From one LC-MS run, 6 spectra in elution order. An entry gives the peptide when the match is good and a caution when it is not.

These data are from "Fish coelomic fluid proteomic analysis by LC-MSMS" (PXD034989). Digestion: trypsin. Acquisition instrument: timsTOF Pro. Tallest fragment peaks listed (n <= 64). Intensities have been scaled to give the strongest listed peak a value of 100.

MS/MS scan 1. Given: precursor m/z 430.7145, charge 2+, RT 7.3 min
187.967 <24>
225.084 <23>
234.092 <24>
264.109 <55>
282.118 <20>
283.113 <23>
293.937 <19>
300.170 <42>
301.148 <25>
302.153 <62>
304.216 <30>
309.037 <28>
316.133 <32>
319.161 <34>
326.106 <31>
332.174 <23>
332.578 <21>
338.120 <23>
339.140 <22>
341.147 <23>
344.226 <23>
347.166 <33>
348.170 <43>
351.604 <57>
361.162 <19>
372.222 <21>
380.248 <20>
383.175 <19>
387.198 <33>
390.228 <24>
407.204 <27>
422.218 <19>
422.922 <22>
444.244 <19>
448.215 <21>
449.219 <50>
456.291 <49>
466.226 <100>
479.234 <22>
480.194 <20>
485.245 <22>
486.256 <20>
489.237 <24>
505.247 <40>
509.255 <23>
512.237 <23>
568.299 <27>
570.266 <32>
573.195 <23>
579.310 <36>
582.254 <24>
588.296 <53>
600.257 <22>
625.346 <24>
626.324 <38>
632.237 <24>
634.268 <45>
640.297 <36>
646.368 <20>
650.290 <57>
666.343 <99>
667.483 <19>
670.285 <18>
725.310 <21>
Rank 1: GHSLFDGK
How sure: 60%
Peaks accounted for:
m/z 319.161: y3 +DGK
m/z 466.226: y4 +F
m/z 579.310: y5 +L
m/z 666.343: y6 +S
m/z 282.118: b3 +GHS
m/z 301.148: y3-H2O
m/z 448.215: y4-H2O
m/z 264.109: b3-H2O

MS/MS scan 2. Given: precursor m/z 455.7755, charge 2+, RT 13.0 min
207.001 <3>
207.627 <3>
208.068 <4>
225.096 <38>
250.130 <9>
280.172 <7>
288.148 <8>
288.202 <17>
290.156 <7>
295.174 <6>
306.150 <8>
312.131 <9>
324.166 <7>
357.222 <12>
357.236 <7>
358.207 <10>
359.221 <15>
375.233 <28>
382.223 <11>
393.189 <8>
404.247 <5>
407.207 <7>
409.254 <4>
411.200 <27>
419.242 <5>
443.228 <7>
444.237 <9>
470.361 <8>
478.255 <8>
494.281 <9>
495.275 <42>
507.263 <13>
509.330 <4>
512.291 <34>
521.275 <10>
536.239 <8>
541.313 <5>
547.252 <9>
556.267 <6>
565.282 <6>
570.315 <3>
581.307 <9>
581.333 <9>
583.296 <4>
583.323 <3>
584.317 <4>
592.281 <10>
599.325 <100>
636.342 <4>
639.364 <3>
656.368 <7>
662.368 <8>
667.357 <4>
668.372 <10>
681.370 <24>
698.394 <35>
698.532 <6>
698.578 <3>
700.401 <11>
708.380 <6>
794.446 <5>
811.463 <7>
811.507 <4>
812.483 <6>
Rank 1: VLVSHSLR
How sure: 98%
Molecular formula: C40H71N13O11
Peaks accounted for:
m/z 288.202: y2 +LR
m/z 375.233: y3 +S
m/z 512.291: y4 +H
m/z 599.325: y5 +S
m/z 698.394: y6 +V
m/z 811.463: y7 +L
m/z 357.222: y3-H2O
m/z 358.207: y3-NH3
m/z 494.281: y4-H2O
m/z 581.307: y5-H2O
m/z 681.370: y6-NH3
m/z 794.446: y7-NH3
m/z 225.096: int. SH
m/z 312.131: int. SHS
m/z 324.166: int. VSH
m/z 411.200: int. VSHS

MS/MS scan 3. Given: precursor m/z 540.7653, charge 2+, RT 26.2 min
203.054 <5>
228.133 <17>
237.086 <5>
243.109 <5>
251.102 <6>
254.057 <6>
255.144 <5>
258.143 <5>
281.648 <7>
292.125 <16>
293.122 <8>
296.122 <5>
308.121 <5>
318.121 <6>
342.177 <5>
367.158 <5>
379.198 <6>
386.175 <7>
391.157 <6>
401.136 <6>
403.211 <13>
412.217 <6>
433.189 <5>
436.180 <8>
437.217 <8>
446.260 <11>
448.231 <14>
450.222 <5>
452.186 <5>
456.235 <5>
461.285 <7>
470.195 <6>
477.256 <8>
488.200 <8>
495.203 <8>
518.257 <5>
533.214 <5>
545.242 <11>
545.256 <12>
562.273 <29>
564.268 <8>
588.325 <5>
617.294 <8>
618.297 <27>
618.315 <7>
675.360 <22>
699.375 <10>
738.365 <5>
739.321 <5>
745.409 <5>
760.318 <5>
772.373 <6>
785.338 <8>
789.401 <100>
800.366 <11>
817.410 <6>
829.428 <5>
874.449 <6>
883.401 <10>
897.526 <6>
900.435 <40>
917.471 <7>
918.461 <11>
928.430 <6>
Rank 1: YQNLNLC[Carbamidomethyl]R
How sure: 95%
Molecular formula: C45H73N15O14S
Peaks accounted for:
m/z 448.231: y3 +LC[Carbamidomethyl]R
m/z 562.273: y4 +N
m/z 675.360: y5 +L
m/z 789.401: y6 +N
m/z 917.471: y7 +Q
m/z 292.125: b2 +YQ
m/z 318.121: y2-NH3
m/z 545.256: y4-NH3
m/z 772.373: y6-NH3
m/z 900.435: y7-NH3
m/z 342.177: int. NLN

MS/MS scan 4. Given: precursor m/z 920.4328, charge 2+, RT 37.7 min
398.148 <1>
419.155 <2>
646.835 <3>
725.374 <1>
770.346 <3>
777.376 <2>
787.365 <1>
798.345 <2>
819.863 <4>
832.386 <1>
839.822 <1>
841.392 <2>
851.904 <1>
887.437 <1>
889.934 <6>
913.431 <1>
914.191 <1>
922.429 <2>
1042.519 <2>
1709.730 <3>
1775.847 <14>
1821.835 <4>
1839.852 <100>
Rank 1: SAEMEHLGIM[Oxidation]GPMVHGK
How sure: 90%
Molecular formula: C77H126N22O24S3
Peaks accounted for:
m/z 725.374: y7
m/z 1042.519: y10 +GIM[Oxidation]
m/z 646.835: y12++ +HL
m/z 841.392: y15++ +EME
m/z 419.155: b4
m/z 798.345: b7 +EHL
m/z 832.386: y15-H2O++
m/z 770.346: a7
m/z 1839.852: p

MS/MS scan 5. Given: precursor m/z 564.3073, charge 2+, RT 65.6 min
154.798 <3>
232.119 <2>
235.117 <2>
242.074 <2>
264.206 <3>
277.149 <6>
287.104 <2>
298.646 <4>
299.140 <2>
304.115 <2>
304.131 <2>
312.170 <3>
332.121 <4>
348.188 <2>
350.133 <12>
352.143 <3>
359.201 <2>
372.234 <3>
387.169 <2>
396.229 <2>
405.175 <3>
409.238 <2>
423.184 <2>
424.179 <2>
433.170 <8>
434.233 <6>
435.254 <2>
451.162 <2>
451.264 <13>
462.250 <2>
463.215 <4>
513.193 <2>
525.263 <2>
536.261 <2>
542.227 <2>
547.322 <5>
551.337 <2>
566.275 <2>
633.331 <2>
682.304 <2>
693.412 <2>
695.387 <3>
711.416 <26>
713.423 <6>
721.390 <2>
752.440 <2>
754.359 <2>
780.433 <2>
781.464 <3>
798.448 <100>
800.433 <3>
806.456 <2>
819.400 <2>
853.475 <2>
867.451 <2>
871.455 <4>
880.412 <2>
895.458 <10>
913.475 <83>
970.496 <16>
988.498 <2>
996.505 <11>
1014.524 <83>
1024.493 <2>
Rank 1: ITDSFLYLR
How sure: 95%
Molecular formula: C53H82N12O15
Peaks accounted for:
m/z 451.264: y3 +YLR
m/z 711.416: y5 +FL
m/z 798.448: y6 +S
m/z 913.475: y7 +D
m/z 1014.524: y8 +T
m/z 434.233: y3-NH3
m/z 547.322: y4-NH3
m/z 780.433: y6-H2O
m/z 895.458: y7-H2O
m/z 996.505: y8-H2O
m/z 304.115: int. TDS
m/z 332.121: int. DSF-H2O
m/z 348.188: int. SFL
m/z 350.133: int. DSF
m/z 463.215: int. DSFL

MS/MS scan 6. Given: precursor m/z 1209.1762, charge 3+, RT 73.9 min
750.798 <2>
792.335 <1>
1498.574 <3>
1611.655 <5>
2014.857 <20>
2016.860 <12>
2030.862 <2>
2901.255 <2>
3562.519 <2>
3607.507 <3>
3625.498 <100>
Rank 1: SGHGQVAFM[Oxidation]C[Carbamidomethyl]YDEIPPSEM[Oxidation]QSYQLLC[Carbamidomethyl]MDGSR
How sure: 45%
Runners-up: SGHGQVAFM[Oxidation]C[Carbamidomethyl]YDEIPPSEMQSYQLLC[Carbamidomethyl]M[Oxidation]DGSR, probability 15%
These differ only in where the modification sits.
Peaks accounted for under the best match:
m/z 2014.857: y17
m/z 1498.574: b13
m/z 1611.655: b14 +I
m/z 2901.255: b25
m/z 3625.498: p